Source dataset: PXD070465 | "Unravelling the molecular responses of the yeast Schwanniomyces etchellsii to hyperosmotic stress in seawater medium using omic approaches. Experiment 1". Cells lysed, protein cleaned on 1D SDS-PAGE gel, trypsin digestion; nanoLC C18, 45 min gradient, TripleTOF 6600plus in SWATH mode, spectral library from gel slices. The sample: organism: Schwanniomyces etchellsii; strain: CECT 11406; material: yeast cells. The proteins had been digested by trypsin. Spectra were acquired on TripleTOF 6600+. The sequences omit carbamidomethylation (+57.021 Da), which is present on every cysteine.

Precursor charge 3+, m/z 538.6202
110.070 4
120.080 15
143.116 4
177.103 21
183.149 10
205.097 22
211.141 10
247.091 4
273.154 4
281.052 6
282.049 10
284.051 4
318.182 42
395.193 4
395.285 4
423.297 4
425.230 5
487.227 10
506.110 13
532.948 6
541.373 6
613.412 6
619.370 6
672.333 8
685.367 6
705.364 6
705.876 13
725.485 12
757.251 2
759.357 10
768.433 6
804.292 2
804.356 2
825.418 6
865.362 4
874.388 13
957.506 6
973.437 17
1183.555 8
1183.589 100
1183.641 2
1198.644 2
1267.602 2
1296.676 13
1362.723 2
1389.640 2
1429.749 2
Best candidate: GFLLPLVDSHCTVR
Confidence: firm
Modifications: only the fixed ones | Elemental formula: C72H116N20O20S | Theoretical neutral mass: 1612.8395 Da | Share of listed intensity explained: 57% | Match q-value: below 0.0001
Labelled peaks:
759.357,y6
874.388,y7
487.227,y8²⁺
1183.589,y10
1296.676,y11
205.097,b2
318.182,b3
177.103,a2
532.948,prec-NH3³⁺
423.297,int(LPLV)
110.070,immonium H
120.080,immonium F